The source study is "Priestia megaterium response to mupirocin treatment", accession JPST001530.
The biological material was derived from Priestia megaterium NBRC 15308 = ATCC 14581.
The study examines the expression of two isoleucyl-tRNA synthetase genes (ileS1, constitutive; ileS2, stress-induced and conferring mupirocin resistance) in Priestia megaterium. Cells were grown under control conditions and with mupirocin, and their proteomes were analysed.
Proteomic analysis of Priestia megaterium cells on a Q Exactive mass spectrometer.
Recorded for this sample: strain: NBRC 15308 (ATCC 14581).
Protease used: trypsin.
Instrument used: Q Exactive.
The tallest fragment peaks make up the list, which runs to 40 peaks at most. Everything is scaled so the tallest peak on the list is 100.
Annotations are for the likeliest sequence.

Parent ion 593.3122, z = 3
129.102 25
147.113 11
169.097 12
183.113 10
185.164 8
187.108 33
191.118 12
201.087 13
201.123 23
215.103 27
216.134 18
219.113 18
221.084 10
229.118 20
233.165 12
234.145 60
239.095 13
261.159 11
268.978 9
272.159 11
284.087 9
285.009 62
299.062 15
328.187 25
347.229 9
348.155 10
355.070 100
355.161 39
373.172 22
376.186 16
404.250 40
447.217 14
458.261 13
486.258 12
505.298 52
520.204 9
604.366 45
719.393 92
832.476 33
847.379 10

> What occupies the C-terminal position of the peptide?
Lysine (K).

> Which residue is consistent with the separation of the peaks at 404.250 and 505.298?
Peak-to-peak difference 101.048; matches threonine (T), residue mass 101.048.

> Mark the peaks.
147.113 = y1, 234.145 = y2, 347.229 = y3, 404.250 = y4, 505.298 = y5, 604.366 = y6, 719.393 = y7, 832.476 = y8, 215.103 = b2, 328.187 = b3, 847.379 = b8, 129.102 = y1-H2O, 216.134 = y2-H2O, 187.108 = a2, 183.113 = internal VT-H2O, 191.118 = internal FA-CO, 201.087 = internal AE, 201.123 = internal VT, 219.113 = internal FA, 229.118 = internal DI, 233.165 = internal IF-CO, 261.159 = internal IF, 272.159 = internal TGI, 348.155 = internal FAE, 373.172 = internal DVTG, 376.186 = internal DIF

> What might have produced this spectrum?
{"VDIFAEGDVIDVTGISK": "99%"}

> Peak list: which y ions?
y1, y2, y3, y4, y5, y6, y7 and y8.

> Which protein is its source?
Large ribosomal subunit protein uL3 (rplC, A0A0B6A998), residues 99 to 115.

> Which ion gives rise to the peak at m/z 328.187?
The peak at m/z 328.187 is b3: the first 3 residues (VDI), charge 1+.